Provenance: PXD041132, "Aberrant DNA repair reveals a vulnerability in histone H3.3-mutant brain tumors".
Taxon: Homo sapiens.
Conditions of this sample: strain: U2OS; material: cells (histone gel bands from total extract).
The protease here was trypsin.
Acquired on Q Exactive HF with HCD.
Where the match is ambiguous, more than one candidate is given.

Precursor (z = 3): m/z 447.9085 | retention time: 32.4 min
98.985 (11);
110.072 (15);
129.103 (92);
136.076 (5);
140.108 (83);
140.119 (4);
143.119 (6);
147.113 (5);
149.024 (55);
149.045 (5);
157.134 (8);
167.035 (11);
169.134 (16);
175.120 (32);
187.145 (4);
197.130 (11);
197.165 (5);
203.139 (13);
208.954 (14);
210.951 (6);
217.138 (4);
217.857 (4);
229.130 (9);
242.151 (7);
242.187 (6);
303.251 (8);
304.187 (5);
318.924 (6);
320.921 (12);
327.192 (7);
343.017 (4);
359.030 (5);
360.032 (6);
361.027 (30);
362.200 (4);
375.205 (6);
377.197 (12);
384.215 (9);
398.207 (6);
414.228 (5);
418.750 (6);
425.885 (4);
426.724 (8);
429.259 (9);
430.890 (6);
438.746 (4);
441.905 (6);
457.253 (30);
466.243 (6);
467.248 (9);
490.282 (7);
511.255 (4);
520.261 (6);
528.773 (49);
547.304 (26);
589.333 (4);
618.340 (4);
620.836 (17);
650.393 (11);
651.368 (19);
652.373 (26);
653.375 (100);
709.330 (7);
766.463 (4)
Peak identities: 110.07 is imm(H) | 175.12 is y1 | 377.20 is y3 | 398.21 is b6++ | 414.23 is y10+++ | 426.72 is b7++ | 441.91 is p-H2O+++ | 490.28 is y4 | 520.26 is y9-NH3++ | 528.77 is y9++ | 547.30 is y5 | 620.84 is y10++
Hits:
* TK[Propionyl]SREHGIAMR	0.90
Formula: C55H96N20O17S
Theoretical neutral mass: 1340.6983 Da
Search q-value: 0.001
Protein: COX assembly mitochondrial protein 2 homolog (CMC2, Q9NRP2)
Taxon: Homo sapiens